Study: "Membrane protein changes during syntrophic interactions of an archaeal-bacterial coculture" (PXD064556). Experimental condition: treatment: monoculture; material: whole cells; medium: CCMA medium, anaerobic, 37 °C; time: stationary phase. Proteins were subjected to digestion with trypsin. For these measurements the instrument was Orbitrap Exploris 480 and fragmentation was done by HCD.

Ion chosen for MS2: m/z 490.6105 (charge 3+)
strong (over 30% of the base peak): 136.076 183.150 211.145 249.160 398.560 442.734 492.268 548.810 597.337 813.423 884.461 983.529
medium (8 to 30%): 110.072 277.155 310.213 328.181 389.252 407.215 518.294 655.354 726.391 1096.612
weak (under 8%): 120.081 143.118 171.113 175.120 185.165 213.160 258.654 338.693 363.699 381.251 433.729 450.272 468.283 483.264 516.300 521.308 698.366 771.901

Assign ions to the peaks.
110.072 (immonium H); 136.076 (immonium Y); 143.118 (int(VA-CO)); 171.113 (int(VA)); 175.120 (y1); 183.150 (int(IP-CO)); 185.165 (int(IV-CO)); 211.145 (int(IP)); 213.160 (int(IV)); 249.160 (a2); 277.155 (b2); 310.213 (int(PIV)); 328.181 (y5(2+)); 363.699 (y6(2+)); 381.251 (int(PIVA)); 389.252 (y3); 398.560 (y11(3+)); 407.215 (y7(2+)); 433.729 (y8-H2O(2+)); 442.734 (y8(2+)); 468.283 (int(PIVAS)); 483.264 (y9-H2O(2+)); 492.268 (y9(2+)); 518.294 (y4); 548.810 (y10(2+)); 597.337 (y11(2+)); 655.354 (y5); 726.391 (y6); 813.423 (y7); 884.461 (y8); 983.529 (y9); 1096.612 (y10)

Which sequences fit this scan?
YIPIVASAHETIR (0.99)